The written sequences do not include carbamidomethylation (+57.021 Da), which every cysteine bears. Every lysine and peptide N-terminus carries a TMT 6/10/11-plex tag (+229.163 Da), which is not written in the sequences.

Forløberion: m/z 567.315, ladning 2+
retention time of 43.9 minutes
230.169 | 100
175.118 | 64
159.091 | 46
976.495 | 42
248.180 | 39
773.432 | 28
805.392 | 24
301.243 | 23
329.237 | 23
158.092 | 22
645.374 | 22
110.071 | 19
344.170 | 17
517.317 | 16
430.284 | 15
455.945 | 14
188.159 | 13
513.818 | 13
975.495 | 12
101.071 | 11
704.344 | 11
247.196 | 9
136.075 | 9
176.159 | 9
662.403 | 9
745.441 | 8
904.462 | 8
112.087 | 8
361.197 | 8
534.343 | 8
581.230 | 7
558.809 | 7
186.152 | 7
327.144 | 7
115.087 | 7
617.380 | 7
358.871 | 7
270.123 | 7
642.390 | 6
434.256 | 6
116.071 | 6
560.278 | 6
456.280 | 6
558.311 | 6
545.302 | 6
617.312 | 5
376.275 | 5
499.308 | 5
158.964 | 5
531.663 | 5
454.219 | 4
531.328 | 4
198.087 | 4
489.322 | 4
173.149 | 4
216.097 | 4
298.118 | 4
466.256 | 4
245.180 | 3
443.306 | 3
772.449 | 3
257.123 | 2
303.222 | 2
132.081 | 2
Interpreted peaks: 175.118 y1 +R, 361.197 y2 +W, 617.312 y4 +QQ, 704.344 y5 +S, 805.392 y6 +T, 329.237 b1 +V, 430.284 b2 +T, 517.317 b3 +S, 645.374 b4 +Q, 773.432 b5 +Q, 158.092 y1-NH3, 344.170 y2-NH3, 499.308 b3-H2O, 301.243 a1, 489.322 a3, 617.380 a4, 745.441 a5, 558.311 precursor-H2O²⁺, 198.087 internal SQ-H2O, 216.097 internal SQ, 257.123 internal QQ, 101.071 imm(Q), 112.087 imm(R-NH3), 159.091 imm(W), 230.169 cleaved tag, 558.809 precursor-H2O²⁺ isotope
Peptide call: VTSQQWR (firm)
Modifications: only the fixed ones
Backbone bonds with an ion: 6 of 6
Protein match: Testis-expressed protein 10 (Tex10, Q3URQ0)

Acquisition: Taxon: Mus musculus. The digest was prepared with trypsin. Instrument and fragmentation method: Q Exactive Plus, HCD.